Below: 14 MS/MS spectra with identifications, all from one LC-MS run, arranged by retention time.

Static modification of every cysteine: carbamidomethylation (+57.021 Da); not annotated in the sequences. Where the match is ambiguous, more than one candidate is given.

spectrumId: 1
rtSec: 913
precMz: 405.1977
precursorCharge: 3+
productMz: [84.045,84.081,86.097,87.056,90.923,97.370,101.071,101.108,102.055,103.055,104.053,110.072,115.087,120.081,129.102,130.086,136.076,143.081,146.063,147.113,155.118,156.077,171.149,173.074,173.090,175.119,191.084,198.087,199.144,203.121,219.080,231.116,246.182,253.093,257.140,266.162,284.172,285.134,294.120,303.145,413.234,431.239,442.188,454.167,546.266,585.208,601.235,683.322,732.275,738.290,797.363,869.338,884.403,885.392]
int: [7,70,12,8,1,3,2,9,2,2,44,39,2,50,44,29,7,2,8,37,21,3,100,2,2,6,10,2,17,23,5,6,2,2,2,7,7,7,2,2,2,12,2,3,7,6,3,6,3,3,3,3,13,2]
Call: VVMSNHDFHK [firm]
Modifications: none
Taxon: Escherichia coli
Assigned peaks: 171.15 is a2, 84.08 is imm K-NH3, 120.08 is imm F, 129.10 is y1-H2O, 104.05 is imm M, 110.07 is imm H, 147.11 is y1, 130.09 is y1-NH3, 203.12 is internal VM-CO, 199.14 is b2, 884.40 is y7, 431.24 is y3, 191.08 is internal MS-CO, 101.11 is imm K, 87.06 is imm N, 546.27 is y4, 285.13 is internal FH, 284.17 is y2, 266.16 is y2-H2O, 231.12 is internal VM, 683.32 is y5, 219.08 is internal MS, 454.17 is internal SNHD, 797.36 is y6, 253.09 is internal HD, 257.14 is internal FH-CO

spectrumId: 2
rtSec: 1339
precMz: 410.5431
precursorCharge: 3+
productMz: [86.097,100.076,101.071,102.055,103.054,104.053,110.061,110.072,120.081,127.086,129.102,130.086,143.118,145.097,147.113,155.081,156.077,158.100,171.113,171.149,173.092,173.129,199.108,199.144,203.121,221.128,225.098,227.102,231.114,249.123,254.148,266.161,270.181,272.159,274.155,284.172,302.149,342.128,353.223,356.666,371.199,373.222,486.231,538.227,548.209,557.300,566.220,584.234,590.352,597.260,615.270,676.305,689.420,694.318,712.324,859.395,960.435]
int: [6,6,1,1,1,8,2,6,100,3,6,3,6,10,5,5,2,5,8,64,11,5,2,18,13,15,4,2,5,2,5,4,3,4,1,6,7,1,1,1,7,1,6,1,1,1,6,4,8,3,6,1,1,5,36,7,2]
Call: VVATFPEDSHK [firm]
Modifications: none
Taxon: Escherichia coli
Assigned peaks: 120.08 is imm F, 171.15 is a2, 712.32 is y6, 199.14 is b2, 221.13 is internal TF-CO, 173.09 is internal AT, 145.10 is internal AT-CO, 171.11 is internal VA, 859.40 is y7, 371.20 is y3, 615.27 is y5, 110.07 is imm H, 129.10 is y1-H2O, 486.23 is y4, 284.17 is y2, 566.22 is internal PEDSH, 143.12 is internal VA-CO, 147.11 is y1, 155.08 is internal AT-H2O, 254.15 is internal VAT-H2O, 694.32 is y6-H2O, 231.11 is internal TF-H2O, 225.10 is internal SH, 272.16 is internal VAT, 266.16 is y2-H2O, 597.26 is y5-H2O, 130.09 is y1-NH3, 270.18 is b3, 249.12 is internal TF, 227.10 is internal PE, 960.44 is y8, 199.11 is internal PE-CO, 102.06 is imm E, 342.13 is internal PED, 356.67 is y6(2+)

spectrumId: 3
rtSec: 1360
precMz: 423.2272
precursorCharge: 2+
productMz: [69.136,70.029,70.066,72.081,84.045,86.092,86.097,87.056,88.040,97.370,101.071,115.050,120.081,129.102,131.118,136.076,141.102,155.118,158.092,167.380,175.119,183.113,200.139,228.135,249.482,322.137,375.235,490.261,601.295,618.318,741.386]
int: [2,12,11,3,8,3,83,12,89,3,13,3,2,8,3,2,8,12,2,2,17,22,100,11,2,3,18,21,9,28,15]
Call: NLQDSLR [firm]
Modifications: none
Taxon: Escherichia coli
Assigned peaks: 200.14 is a2, 88.04 is imm D, 86.10 is imm L/I, 618.32 is y5, 490.26 is y4, 375.24 is y3, 175.12 is y1, 101.07 is imm Q, 87.06 is a1, 228.14 is b2, 601.30 is y5-NH3, 84.05 is imm Q-NH3, 158.09 is y1-NH3

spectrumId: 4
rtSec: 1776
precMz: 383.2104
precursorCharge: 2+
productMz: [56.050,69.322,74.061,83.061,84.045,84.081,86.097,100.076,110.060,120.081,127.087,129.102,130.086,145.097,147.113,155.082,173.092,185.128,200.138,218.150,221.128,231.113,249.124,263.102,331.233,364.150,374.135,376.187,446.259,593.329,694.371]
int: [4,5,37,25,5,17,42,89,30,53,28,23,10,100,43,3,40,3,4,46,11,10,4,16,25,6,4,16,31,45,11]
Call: ATFDLAK [firm]
Modifications: none
Taxon: Escherichia coli
Assigned peaks: 145.10 is a2, 120.08 is imm F, 218.15 is y2, 593.33 is y5, 147.11 is y1, 86.10 is imm L/I, 173.09 is b2, 74.06 is imm T, 446.26 is y4, 331.23 is y3, 129.10 is y1-H2O, 84.08 is imm K-NH3, 263.10 is internal FD, 376.19 is internal FDL, 694.37 is y6, 221.13 is internal TF-CO, 130.09 is y1-NH3, 231.11 is internal TF-H2O, 364.15 is internal TFD, 249.12 is internal TF, 200.14 is y2-H2O, 155.08 is b2-H2O, 185.13 is internal LA

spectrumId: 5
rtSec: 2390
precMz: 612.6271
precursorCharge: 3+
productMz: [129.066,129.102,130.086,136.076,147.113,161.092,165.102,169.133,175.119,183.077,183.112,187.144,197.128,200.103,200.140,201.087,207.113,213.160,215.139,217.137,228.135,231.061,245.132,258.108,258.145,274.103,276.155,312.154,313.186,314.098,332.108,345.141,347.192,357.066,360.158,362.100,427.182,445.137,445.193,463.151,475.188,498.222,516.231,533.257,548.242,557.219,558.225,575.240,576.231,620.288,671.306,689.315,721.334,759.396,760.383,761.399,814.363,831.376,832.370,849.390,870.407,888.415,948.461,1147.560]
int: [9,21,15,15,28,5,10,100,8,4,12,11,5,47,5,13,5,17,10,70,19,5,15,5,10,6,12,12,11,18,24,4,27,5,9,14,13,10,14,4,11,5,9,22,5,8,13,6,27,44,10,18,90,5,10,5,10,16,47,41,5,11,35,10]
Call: LMDDTIAQVQTSGEAEK [firm]
Modifications: none
Taxon: Escherichia coli
Assigned peaks: 721.33 is y7, 217.14 is a2, 832.37 is y8-NH3, 200.10 is internal AQ, 620.29 is y6, 849.39 is y8, 948.46 is y9, 147.11 is y1, 576.23 is b5, 347.19 is y3, 332.11 is internal DDT, 533.26 is y5, 129.10 is y1-H2O, 228.14 is internal QV, 314.10 is internal DDT-H2O, 689.32 is b6, 831.38 is y8-H2O, 130.09 is y1-NH3, 245.13 is b2, 445.19 is internal DDTI, 362.10 is internal MDD, 558.23 is b5-H2O, 201.09 is internal EA, 276.16 is y2, 313.19 is internal IAQ, 187.14 is internal TI-CO, 888.42 is b8, 475.19 is b4, 258.15 is y2-H2O, 671.31 is b6-H2O, 1147.56 is y11, 215.14 is internal TI, 516.23 is y5-NH3, 360.16 is b3, 274.10 is internal SGE, 870.41 is b8-H2O, 548.24 is a5, 231.06 is internal DD, 258.11 is internal GEA, 200.14 is internal QV-CO, 197.13 is internal TI-H2O, 345.14 is internal SGEA, 463.15 is internal MDDT, 183.08 is internal EA-H2O

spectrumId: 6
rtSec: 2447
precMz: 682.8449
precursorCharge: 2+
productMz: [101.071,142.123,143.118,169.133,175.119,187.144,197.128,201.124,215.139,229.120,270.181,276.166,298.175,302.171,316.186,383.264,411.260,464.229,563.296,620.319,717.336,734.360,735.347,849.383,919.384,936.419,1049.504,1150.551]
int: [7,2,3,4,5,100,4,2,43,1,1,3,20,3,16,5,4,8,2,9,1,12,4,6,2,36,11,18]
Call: TLTISDNGVGMTR [firm]
Modifications: none
Taxon: Escherichia coli
Assigned peaks: 187.14 is a2, 215.14 is b2, 936.42 is y9, 298.18 is b3-H2O, 1150.55 is y11, 316.19 is b3, 734.36 is y7, 1049.50 is y10, 620.32 is y6, 464.23 is y4, 849.38 is y8, 175.12 is y1, 411.26 is b4-H2O, 197.13 is b2-H2O, 302.17 is internal TIS, 276.17 is y2, 201.12 is internal IS, 563.30 is y5, 919.38 is y9-NH3, 717.34 is y7-NH3

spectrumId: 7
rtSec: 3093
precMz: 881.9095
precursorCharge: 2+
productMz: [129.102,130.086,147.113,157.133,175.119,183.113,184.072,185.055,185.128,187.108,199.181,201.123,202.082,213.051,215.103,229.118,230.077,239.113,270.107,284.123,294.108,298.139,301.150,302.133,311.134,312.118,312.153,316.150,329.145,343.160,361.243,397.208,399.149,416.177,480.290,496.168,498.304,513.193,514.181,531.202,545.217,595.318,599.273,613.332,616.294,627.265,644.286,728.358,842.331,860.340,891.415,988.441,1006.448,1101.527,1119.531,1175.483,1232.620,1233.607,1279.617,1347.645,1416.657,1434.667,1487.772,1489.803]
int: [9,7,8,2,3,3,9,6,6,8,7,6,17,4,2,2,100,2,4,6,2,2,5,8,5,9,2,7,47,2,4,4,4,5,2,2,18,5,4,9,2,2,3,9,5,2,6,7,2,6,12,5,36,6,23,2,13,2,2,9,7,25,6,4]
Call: NDVSDLIDYDDHTLK [firm]
Modifications: none
Taxon: Escherichia coli
Assigned peaks: 230.08 is b2, 329.15 is b3, 1006.45 is y8, 1434.67 is y12, 1119.53 is y9, 498.30 is y4, 202.08 is a2, 1232.62 is y10, 891.42 is y7, 129.10 is y1-H2O, 1347.65 is y11, 531.20 is b5, 613.33 is y5, 312.12 is b3-NH3, 147.11 is y1, 187.11 is internal VS, 302.13 is internal DVS, 1416.66 is y12-H2O, 316.15 is internal SDL, 130.09 is y1-NH3, 728.36 is y6, 284.12 is internal DVS-H2O, 644.29 is b6, 1101.53 is y9-H2O, 201.12 is internal DL-CO, 513.19 is b5-H2O, 988.44 is y8-H2O, 311.13 is b3-H2O, 301.15 is a3, 616.29 is a6, 416.18 is b4, 514.18 is b5-NH3, 399.15 is b4-NH3, 361.24 is y3, 213.05 is b2-NH3, 239.11 is internal HT, 229.12 is internal DL, 215.10 is internal DV, 298.14 is internal SDL-H2O, 627.27 is b6-NH3, 480.29 is y4-H2O, 595.32 is y5-H2O

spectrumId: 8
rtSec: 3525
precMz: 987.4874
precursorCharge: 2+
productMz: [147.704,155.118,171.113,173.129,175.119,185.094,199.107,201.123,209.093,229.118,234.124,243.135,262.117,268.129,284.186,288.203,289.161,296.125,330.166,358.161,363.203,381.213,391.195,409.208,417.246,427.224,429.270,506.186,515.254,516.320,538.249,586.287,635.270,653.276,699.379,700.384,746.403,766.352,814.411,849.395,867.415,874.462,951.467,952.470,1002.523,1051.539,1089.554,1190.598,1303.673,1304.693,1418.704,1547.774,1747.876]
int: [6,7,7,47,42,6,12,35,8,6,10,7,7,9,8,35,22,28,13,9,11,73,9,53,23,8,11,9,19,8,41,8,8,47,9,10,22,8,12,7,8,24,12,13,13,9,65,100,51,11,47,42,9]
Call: EPSLEDLTSQQTEVELR [firm]
Modifications: none
Taxon: Escherichia coli
Assigned peaks: 1190.60 is y10, 1089.55 is y9, 409.21 is b4-H2O, 1303.67 is y11, 1418.70 is y12, 173.13 is internal SL-CO, 653.28 is b6-H2O, 1547.77 is y13, 175.12 is y1, 538.25 is b5-H2O, 201.12 is internal SL, 288.20 is y2, 296.13 is b3-H2O, 874.46 is y7, 417.25 is y3, 746.40 is y6, 330.17 is internal SLE, 1002.52 is y8, 199.11 is a2, 358.16 is internal LED, 1747.88 is y15, 516.32 is y4, 427.22 is b4, 209.09 is b2-H2O, 867.42 is b8-H2O, 766.35 is b7-H2O, 243.14 is internal LE, 229.12 is internal DL, 185.09 is internal PS

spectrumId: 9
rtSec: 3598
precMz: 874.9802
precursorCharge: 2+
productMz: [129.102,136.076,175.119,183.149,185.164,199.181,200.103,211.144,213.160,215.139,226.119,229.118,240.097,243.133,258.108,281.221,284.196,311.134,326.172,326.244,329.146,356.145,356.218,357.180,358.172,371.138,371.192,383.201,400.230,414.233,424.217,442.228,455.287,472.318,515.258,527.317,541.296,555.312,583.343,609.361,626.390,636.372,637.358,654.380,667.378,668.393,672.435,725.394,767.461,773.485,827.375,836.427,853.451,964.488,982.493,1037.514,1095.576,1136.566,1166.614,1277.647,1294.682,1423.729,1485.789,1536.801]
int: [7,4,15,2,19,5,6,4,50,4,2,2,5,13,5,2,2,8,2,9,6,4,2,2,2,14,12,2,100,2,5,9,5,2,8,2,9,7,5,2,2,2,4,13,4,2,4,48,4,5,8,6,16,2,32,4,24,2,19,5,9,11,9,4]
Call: VLIEQAIEQPLDPQR [firm]
Modifications: none
Taxon: Escherichia coli
Assigned peaks: 400.23 is y3, 213.16 is b2, 725.39 is y6, 982.49 is y8, 1095.58 is y9, 1166.61 is y10, 185.16 is a2, 853.45 is y7, 175.12 is y1, 654.38 is b6, 243.13 is internal IE, 371.19 is internal IEQ, 1423.73 is y12, 442.23 is internal IEQA, 326.24 is b3, 1294.68 is y11, 515.26 is y4, 311.13 is internal EQA-H2O, 836.43 is y7-NH3, 329.15 is internal EQA, 200.10 is internal QA, 240.10 is internal EQ-H2O, 583.34 is b5, 1277.65 is y11-NH3, 455.29 is b4, 258.11 is internal EQ, 637.36 is b6-NH3, 1536.80 is y13, 215.14 is internal IE-CO, 767.46 is b7, 211.14 is internal PL, 356.22 is internal LIE, 383.20 is y3-NH3, 229.12 is internal LD, 626.39 is a6, 964.49 is y8-H2O, 226.12 is internal QP, 326.17 is internal PLD, 183.15 is internal PL-CO, 636.37 is b6-H2O

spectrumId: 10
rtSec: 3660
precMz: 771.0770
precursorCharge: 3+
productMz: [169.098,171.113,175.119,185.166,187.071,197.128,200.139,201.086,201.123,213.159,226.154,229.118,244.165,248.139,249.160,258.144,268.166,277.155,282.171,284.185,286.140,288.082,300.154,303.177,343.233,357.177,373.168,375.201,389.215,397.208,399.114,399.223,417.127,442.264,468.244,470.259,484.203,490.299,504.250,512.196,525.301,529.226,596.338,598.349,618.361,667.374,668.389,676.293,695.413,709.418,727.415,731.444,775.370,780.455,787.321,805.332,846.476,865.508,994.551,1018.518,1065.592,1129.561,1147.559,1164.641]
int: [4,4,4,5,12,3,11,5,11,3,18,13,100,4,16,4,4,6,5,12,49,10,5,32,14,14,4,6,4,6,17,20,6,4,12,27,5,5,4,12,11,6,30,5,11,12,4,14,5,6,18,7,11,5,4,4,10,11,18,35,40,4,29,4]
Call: ADVLAKPAVEAVENGDIQFVPK at M+1 [good]
Modifications: none
Assigned peaks: 244.17 is y2, 286.14 is b3, 1065.59 is b11, 470.26 is b5, 399.22 is b4, 994.55 is b10, 226.15 is y2-H2O, 357.18 is internal DIQ, 343.23 is y3, 229.12 is internal VE, 187.07 is b2, 468.24 is internal PAVEA, 201.12 is internal VE-CO, 200.14 is internal AK, 865.51 is b9, 618.36 is y5, 846.48 is y7, 731.44 is y6, 397.21 is internal PAVE, 375.20 is internal QFV, 490.30 is y4, 695.41 is b7, 185.17 is internal VL-CO, 300.15 is internal AVE, 598.35 is b6, 201.09 is internal EA, 169.10 is internal PA, 389.22 is internal IQF, 1129.56 is y10-NH3, 442.26 is a5, 171.11 is internal AV, 268.17 is internal PAV, 258.14 is a3, 213.16 is internal VL, 197.13 is internal VP

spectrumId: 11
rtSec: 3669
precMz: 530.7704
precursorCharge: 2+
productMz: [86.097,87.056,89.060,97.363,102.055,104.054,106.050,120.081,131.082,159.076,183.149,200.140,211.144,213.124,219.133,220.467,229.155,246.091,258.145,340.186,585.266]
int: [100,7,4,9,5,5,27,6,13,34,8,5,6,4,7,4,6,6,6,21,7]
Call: SAVPLEMNLS [good]
Modifications: none
Taxon: Escherichia coli
Assigned peaks: 86.10 is imm L/I, 159.08 is b2, 106.05 is y1, 340.19 is internal PLE, 131.08 is a2, 183.15 is internal PL-CO, 87.06 is imm N, 219.13 is y2, 585.27 is internal PLEMN, 258.15 is b3, 246.09 is internal MN, 211.14 is internal PL, 104.05 is imm M, 102.06 is imm E

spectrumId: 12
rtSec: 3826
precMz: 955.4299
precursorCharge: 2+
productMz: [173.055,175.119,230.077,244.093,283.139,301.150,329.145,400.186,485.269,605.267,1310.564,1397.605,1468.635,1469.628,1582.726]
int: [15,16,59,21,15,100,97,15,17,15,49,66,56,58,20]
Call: DGGVIASGYNEELDEWR [firm]
Modifications: none
Taxon: Escherichia coli
Assigned peaks: 301.15 is a4, 329.15 is b4, 1397.61 is y11, 230.08 is b3, 1469.63 is y12+i, 1468.64 is y12, 1310.56 is y10, 244.09 is internal NE, 175.12 is y1, 605.27 is y4, 173.06 is b2

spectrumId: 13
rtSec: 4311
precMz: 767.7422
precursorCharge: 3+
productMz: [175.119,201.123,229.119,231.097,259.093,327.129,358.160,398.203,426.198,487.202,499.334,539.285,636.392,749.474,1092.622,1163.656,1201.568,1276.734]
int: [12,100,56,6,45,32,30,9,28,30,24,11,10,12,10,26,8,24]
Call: DLEEIPDNVIADLDIHPVKR [firm]
Modifications: none
Taxon: Escherichia coli
Assigned peaks: 201.12 is a2, 229.12 is b2, 259.09 is internal EE, 327.13 is internal PDN, 358.16 is b3, 487.20 is b4, 426.20 is internal PDNV, 1163.66 is y10, 499.33 is y4, 1276.73 is y11, 749.47 is y6, 175.12 is y1, 539.29 is internal PDNVI, 1092.62 is y9, 636.39 is y5, 231.10 is internal EE-CO

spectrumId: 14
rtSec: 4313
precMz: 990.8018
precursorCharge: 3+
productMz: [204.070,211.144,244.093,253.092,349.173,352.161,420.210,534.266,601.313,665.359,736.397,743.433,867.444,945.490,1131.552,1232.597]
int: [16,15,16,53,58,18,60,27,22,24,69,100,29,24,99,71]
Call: DHVSILAMNEDEAEALTGESDPLLASDK [good]
Modifications: none
Taxon: Escherichia coli
Assigned peaks: 743.43 is y7, 1131.55 is y11, 1232.60 is y12, 736.40 is b7, 420.21 is y4, 349.17 is y3, 253.09 is b2, 867.44 is b8, 534.27 is b5-H2O, 665.36 is b6, 945.49 is y9, 352.16 is b3, 244.09 is internal NE, 211.14 is internal PL

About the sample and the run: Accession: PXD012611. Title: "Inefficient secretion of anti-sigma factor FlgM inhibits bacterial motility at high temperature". The analysed material came from Escherichia coli. The study compares the proteome and transcriptome of Escherichia coli grown at 37°C and at febrile 42°C to explain why motility drops at high temperature. Proteomes were measured by data-independent acquisition, with a project-specific spectral library built from a pooled peptide sample split into high-pH fractions. Sample conditions: run type: fraction series; material: cells; pool: peptides of all growth temperatures (37°C and 42°C); extract: high pH reversed-phase peptide fraction. Enzyme: trypsin. The instrument was Q Exactive.